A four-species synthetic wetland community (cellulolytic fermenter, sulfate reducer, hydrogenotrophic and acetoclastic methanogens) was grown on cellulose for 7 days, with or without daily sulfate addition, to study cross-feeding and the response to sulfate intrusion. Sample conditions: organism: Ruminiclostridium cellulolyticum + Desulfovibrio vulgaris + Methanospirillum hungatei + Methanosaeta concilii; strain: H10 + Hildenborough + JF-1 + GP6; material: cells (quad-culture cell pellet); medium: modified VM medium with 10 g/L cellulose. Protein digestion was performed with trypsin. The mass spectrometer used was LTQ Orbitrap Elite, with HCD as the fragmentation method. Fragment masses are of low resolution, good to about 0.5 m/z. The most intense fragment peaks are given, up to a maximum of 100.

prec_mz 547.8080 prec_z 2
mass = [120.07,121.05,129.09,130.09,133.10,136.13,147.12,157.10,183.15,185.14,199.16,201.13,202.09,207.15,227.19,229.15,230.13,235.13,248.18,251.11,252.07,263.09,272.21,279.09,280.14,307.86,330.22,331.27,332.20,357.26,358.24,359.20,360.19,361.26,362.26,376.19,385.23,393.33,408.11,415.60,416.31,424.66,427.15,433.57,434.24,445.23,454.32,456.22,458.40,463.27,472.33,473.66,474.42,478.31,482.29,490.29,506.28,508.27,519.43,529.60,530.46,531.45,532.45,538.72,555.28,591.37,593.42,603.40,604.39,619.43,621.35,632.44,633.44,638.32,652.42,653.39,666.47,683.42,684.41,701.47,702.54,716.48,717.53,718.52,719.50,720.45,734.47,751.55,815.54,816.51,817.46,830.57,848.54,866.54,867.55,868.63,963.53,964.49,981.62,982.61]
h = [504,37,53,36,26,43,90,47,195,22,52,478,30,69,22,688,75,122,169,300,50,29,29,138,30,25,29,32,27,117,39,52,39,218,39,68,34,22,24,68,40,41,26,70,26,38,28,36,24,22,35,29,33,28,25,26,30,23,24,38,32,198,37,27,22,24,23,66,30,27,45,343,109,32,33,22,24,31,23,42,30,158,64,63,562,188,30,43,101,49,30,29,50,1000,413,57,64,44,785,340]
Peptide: IDFSTGILTK - 0.99
Calculated mass: 1093.6019 Da; Precursor mass error: -0.4 ppm; Explained intensity: 69%; Bonds covered: 9 of 9; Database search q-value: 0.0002; Protein: Thioesterase superfamily protein (Ccel_1701, B8I2Q9); Location: 131-140; Neutral mass: 1093.601 Da; Order taken from the database: none
Ion assignments:
y8	866.54
y9	981.62
b2	229.15
y7	719.50
imm. F	120.07
a2	201.13
y8 13C	867.55
y6	632.44
y9 13C	982.61
y3	361.26
y5	531.45
y7 13C	720.45
y2	248.18
b7-H2O	716.48
y6 13C	633.44
y1	147.12
b3	376.19
b6-H2O	603.40
y9-H2O	963.53
b7-H2O 13C	717.53
y1-H2O	129.09
y8-H2O	848.54
b6	621.35
y7-H2O	701.47
y3 13C	362.26
b4-H2O	445.23
y5 13C	532.45
y4	474.42
b7	734.47
b6-H2O 13C	604.39
b4	463.27